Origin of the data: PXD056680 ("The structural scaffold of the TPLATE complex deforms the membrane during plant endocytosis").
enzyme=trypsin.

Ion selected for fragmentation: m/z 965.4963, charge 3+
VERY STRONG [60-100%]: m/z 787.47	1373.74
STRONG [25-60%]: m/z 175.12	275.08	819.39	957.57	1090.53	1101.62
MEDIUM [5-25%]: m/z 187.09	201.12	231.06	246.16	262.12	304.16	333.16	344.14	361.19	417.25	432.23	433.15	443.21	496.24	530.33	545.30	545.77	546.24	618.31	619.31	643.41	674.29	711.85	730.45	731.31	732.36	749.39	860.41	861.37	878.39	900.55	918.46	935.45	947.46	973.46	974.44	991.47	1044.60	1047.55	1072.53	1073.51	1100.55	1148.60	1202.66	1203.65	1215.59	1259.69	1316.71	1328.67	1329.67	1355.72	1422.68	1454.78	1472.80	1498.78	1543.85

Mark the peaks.
1373.74: y15, 787.47: y7, 1101.62: y11, 957.57: y9, 175.12: y1, 275.08: b2, 1090.53: b10, 1316.71: y14, 1355.72: y15-18, 1472.80: y16, 1044.60: y10, 417.25: y3, 991.47: b9, 333.16: QGF internal, 878.39: b8, 1259.69: y13, 1202.66: y12, 262.12: FN internal, 304.16: y2, 730.45: y6, 530.33: y4, 900.55: y8, 546.24: b5, 674.29: b6, 731.31: b7, 643.41: y5, 1073.51: b10-17, 974.44: b9-17, 1422.68: b13, 201.12: SL internal, 1072.53: b10-18, 433.15: b4, 1454.78: y16-18, 1543.85: y17, 361.19: VFN internal, 973.46: b9-18

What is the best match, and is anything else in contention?
NC(cam)TGLQGFLVFNAVGGGTGSGLGSLLLER
Estimated probability: 99%